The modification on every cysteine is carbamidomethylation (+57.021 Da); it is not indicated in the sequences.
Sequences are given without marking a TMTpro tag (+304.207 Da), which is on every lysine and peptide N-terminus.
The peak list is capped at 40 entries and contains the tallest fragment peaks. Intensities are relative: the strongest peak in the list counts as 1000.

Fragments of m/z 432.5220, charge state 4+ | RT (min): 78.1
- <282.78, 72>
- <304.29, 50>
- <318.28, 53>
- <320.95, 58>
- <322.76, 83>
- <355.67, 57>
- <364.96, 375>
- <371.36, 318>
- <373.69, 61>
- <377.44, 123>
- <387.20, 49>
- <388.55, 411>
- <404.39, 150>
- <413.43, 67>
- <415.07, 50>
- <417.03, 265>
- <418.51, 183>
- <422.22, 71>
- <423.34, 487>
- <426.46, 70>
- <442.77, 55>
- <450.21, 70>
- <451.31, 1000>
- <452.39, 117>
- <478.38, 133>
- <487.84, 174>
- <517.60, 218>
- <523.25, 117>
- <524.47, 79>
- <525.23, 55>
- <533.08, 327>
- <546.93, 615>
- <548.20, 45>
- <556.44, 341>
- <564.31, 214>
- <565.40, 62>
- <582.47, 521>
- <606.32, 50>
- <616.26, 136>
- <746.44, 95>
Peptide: IVVHMAHALK
Match probability: 99%
Formula: C67[13C]14H137N17[15N]4O17S; Mass error: +0.9 ppm; Share of listed intensity explained: 66%; Bond coverage: 9 of 9; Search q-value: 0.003; Protein's organism: Mus musculus
Explained peaks:
- <282.78, 72> <y2(2+)>
- <304.29, 50> <?>
- <318.28, 53> <y3(2+)>
- <320.95, 58> <?>
- <322.76, 83> <?>
- <355.67, 57> <?>
- <364.96, 375> <b7(3+)>
- <371.36, 318> <y7(3+)>
- <373.69, 61> <?>
- <377.44, 123> <b4(2+)>
- <387.20, 49> <?>
- <388.55, 411> <?>
- <404.39, 150> <y8(3+)>
- <413.43, 67> <?>
- <415.07, 50> <?>
- <417.03, 265> <?>
- <418.51, 183> <b1>
- <422.22, 71> <y5(2+)>
- <423.34, 487> <?>
- <426.46, 70> <?>
- <442.77, 55> <b5(2+)>
- <450.21, 70> <?>
- <451.31, 1000> <y1>
- <452.39, 117> <y1 iso1>
- <478.38, 133> <b6(2+)>
- <487.84, 174> <y6(2+)>
- <517.60, 218> <b2>
- <523.25, 117> <?>
- <524.47, 79> <?>
- <525.23, 55> <?>
- <533.08, 327> <?>
- <546.93, 615> <b7(2+)>
- <548.20, 45> <?>
- <556.44, 341> <y7(2+)>
- <564.31, 214> <y2>
- <565.40, 62> <y2 iso1>
- <582.47, 521> <b8(2+)>
- <606.32, 50> <?>
- <616.26, 136> <b3>
- <746.44, 95> <?>

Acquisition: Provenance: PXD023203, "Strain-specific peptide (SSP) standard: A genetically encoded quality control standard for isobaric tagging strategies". Source species: Mus musculus. Enzymatic digestion was performed using trypsin. Spectra from Orbitrap Eclipse, fragmentation method CID. Low-resolution MS/MS; allow 0.5 m/z on fragment masses.